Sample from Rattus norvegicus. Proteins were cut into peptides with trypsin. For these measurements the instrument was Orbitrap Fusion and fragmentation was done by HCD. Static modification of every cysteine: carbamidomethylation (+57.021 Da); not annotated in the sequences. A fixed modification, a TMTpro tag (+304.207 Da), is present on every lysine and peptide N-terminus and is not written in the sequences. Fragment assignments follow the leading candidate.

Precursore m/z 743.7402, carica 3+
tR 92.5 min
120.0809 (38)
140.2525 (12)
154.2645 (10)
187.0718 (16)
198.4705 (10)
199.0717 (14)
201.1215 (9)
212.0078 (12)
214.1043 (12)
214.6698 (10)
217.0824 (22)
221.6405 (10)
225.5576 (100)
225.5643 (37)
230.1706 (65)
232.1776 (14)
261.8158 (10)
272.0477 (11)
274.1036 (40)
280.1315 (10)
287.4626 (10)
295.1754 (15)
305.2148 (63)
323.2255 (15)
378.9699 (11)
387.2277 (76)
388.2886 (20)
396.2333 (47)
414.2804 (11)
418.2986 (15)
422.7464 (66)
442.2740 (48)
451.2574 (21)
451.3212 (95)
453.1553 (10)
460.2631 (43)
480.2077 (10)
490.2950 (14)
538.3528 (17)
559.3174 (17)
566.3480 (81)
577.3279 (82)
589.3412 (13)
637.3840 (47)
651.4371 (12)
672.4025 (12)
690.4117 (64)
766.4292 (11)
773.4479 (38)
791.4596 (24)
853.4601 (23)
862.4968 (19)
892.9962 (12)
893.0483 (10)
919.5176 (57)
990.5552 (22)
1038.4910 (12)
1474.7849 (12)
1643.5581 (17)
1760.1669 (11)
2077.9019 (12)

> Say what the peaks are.
451.3212 (y1 +K) | 566.3480 (y2 +D) | 637.3840 (y3 +A) | 766.4292 (y4 +E) | 853.4601 (y5 +S) | 490.2950 (b2 +GQ) | 577.3279 (b3 +S) | 690.4117 (b4 +L) | 791.4596 (b5 +T) | 862.4968 (b6 +A) | 919.5176 (b7 +G) | 990.5552 (b8 +A) | 559.3174 (b3-H2O) | 672.4025 (b4-H2O) | 773.4479 (b5-H2O) | 274.1036 (internal SEG) | 305.2148 (cleaved tag)

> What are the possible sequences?
GQSLTAGASEGLSEADK (prob. 90%)

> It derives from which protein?
Dynein light chain Tctex-type 2B (Dynlt2b, D4ADI6), residues 7 to 23 (shared; other genes: 1).